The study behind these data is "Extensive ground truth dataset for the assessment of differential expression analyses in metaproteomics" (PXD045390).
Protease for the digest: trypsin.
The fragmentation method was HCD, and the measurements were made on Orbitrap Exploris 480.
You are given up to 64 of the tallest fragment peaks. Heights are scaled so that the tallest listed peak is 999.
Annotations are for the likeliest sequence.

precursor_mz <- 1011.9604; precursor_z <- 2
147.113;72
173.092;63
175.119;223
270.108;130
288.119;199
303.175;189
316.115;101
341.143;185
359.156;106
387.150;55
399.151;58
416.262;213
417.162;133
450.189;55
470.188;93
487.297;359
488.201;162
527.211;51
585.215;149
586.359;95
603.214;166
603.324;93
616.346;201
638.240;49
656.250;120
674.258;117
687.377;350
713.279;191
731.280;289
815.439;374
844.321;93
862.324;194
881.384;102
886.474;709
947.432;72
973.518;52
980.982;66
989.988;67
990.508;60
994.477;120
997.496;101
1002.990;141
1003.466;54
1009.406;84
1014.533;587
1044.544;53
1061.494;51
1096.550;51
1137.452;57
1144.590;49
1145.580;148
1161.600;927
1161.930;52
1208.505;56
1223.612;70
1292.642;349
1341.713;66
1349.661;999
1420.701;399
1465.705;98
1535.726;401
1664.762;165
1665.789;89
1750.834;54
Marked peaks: int(TA) at 173.092, y1 at 175.119, b3-H2O at 270.108, b3 at 288.119, y2 at 303.175, int(AED) at 316.115, b4-H2O at 341.143, b4 at 359.156, int(AEDA) at 387.150, y3 at 416.262, int(DTAE) at 417.162, b5-H2O at 470.188, y4 at 487.297, b5 at 488.201, b6-H2O at 585.215, y5 at 616.346, b7-H2O at 656.250, b7 at 674.258, y6 at 687.377, b8-H2O at 713.279, b8 at 731.280, y7 at 815.439, b9-H2O at 844.321, b9 at 862.324, y8 at 886.474, y9-NH3 at 997.496, y9 at 1014.533, b11 at 1137.452, y10 at 1161.600, y11 at 1292.642, y12 at 1349.661, y13 at 1420.701, y14 at 1535.726, y15 at 1664.762
Possible sequences:
* ADTAEDAGMFQAQAEALQR - secure
Share of listed intensity explained: 80%
Bonds covered: 16 of 18
Residues whose order the peaks leave open: A1-T3
Further peaks fit a co-eluting peptide: SPSAFDQQTVSAC[Carbamidomethyl]SDGGPVTAEQISQNVR [z=3] - y5 at 603.324, y9 at 1044.544, b10 at 1061.494, y12 at 1341.713